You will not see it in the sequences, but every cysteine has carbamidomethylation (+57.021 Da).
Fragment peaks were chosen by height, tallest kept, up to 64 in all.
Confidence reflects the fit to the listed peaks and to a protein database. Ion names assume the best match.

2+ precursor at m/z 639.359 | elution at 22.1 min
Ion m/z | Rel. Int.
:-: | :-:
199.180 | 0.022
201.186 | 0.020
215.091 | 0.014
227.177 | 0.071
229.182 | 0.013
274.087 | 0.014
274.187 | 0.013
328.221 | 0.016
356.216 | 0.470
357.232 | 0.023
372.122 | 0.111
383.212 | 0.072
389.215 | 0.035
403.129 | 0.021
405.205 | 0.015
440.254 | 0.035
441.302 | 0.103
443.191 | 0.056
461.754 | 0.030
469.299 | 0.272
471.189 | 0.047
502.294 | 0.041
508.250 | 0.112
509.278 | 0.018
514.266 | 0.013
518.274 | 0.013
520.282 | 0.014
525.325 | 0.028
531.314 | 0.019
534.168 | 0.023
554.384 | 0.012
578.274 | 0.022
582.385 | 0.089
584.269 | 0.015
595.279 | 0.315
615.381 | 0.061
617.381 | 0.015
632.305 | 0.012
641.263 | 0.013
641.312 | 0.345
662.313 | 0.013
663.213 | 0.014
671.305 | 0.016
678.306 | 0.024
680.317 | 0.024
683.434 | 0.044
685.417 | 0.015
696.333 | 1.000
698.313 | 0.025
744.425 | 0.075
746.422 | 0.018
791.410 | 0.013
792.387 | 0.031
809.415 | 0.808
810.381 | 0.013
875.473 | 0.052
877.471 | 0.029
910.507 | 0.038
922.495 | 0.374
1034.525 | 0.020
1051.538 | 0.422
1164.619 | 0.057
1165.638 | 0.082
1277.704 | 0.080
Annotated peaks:
mz,ion
508.25,y_4
595.28,y_5
696.33,y_6
809.42,y_7
405.21,y_7^2+
922.50,y_8
461.75,y_8^2+
1051.54,y_9
1164.62,y_10
227.18,b_2
356.22,b_3
469.30,b_4
582.39,b_5
683.43,b_6
791.41,y_7-H2O
792.39,y_7-NH3
1034.53,y_9-NH3
199.18,a_2
328.22,a_3
441.30,a_4
1277.70,parent
Interpretation: ILEIITSFEGR
Estimated confidence: secure, 99%
Modifications: none
Bonds covered: 7 of 10
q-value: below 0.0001
Taxon: Akkermansia muciniphila
Precursor neutral mass: 1276.703 Da
Order taken from the database: F8-R11

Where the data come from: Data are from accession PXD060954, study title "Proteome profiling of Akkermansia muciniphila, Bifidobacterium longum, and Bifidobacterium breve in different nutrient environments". Sample: Akkermansia muciniphila ATCC BAA-835. Proteins were cut into peptides with trypsin. The peptides were measured on timsTOF Pro.